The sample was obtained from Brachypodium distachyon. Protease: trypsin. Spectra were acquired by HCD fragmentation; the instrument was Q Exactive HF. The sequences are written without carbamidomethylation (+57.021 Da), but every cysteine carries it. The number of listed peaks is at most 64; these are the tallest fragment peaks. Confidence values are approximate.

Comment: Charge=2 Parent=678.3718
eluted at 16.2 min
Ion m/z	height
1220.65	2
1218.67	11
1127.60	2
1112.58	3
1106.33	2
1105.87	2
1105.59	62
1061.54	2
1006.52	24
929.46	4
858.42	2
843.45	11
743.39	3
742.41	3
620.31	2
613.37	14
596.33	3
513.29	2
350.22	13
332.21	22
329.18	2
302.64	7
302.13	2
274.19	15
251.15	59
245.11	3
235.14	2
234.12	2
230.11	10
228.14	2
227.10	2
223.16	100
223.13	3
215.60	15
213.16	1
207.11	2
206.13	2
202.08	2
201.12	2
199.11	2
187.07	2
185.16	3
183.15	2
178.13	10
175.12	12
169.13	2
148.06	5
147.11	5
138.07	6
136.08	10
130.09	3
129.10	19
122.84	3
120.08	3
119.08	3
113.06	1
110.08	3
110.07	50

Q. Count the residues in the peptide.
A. 11 residues.

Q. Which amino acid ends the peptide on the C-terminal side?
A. Arginine [R].

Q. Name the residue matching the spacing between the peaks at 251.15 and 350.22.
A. With a residue mass of 99.07, valine (V) matches the gap of 99.07.

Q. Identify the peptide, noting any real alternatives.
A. HIVYTEPLEVR, very strong

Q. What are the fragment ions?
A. 175.12 -> y1; 274.19 -> y2; 613.37 -> y5; 742.41 -> y6; 843.45 -> y7; 1006.52 -> y8; 1105.59 -> y9; 1218.67 -> y10; 251.15 -> b2; 350.22 -> b3; 513.29 -> b4; 332.21 -> b3-H2O; 223.16 -> a2; 185.16 -> internal IV-CO; 199.11 -> internal EP-CO; 213.16 -> internal IV; 227.10 -> internal EP; 110.07 -> immonium H; 136.08 -> immonium Y

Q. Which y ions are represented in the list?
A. y1, y2, y5, y6, y7, y8, y9 and y10.